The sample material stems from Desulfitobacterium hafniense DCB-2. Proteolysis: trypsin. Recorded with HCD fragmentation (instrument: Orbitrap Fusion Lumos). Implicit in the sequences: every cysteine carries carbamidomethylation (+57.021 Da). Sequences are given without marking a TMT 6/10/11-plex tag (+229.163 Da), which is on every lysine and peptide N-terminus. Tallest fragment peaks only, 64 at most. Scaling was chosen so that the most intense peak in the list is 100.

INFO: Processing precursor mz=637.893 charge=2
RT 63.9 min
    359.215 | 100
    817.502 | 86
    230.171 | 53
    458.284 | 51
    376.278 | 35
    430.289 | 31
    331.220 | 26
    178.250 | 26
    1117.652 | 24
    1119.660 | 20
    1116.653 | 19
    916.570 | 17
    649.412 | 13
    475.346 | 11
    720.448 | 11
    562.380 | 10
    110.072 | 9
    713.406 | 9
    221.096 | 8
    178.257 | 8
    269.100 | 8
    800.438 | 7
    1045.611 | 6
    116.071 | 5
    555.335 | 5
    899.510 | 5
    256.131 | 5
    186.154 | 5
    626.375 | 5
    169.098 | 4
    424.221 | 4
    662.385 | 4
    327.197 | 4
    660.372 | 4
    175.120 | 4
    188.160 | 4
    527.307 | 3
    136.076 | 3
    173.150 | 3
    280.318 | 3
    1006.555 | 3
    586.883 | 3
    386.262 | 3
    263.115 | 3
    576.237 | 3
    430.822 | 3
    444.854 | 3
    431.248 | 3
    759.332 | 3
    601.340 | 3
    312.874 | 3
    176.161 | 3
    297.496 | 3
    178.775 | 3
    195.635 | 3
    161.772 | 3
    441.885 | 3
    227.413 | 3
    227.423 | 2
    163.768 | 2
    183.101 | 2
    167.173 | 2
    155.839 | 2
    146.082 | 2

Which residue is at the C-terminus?
K (lysine).

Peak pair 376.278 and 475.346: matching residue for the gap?
Difference 99.068, in line with valine (V) (residue mass 99.068).

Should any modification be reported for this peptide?
No, none.

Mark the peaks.
376.278 [y1 +K]; 475.346 [y2 +V]; 562.380 [y3 +S]; 649.412 [y4 +S]; 720.448 [y5 +A]; 817.502 [y6 +P]; 916.570 [y7 +V]; 359.215 [b1 +E]; 458.284 [b2 +V]; 555.335 [b3 +P]; 626.375 [b4 +A]; 713.406 [b5 +S]; 800.438 [b6 +S]; 899.510 [b7 +V]; 331.220 [a1]; 430.289 [a2]; 169.098 [int. PA]; 256.131 [int. PAS]; 230.171 [tag ion]

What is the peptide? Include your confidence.
EVPASSVK (confidence 0.99)

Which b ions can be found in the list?
b1, b2, b3, b4, b5, b6 and b7.

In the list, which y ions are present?
y1, y2, y3, y4, y5, y6 and y7.

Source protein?
Copper-exporting P-type ATPase (Dhaf_3727, B8FRI3), residues 474 to 481.

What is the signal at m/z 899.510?
m/z 899.510: b7, the first 7 residues (EVPASSV), charge 1+.